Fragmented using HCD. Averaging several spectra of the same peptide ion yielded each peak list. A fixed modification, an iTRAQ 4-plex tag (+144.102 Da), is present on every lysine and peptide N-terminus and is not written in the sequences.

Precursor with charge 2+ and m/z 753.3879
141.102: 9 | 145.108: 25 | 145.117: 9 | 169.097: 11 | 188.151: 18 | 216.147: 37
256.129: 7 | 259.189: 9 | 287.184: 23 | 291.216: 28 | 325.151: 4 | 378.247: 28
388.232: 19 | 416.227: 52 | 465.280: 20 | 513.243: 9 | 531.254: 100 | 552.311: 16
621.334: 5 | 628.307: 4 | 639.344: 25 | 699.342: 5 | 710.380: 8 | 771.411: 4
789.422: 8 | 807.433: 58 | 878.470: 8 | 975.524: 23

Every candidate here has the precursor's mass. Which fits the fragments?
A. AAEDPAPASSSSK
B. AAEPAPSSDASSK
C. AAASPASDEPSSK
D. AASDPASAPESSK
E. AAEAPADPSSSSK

The peptide is AAEDPAPASSSSK (A).

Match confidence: high
Interpreted peaks:
531.25 b4
807.43 y7
416.23 b3
216.15 b1
378.25 y2
291.22 y1
145.11 whole tag
639.34 y5
975.52 y9
287.18 b2
465.28 y3
388.23 a3
188.15 a1
552.31 y4
169.10 PA internal
141.10 PA-CO internal
513.24 b4-H2O
259.19 a2
789.42 y7-H2O
710.38 y6
878.47 y8
256.13 PAS internal
699.34 b6
621.33 y5-H2O
628.31 b5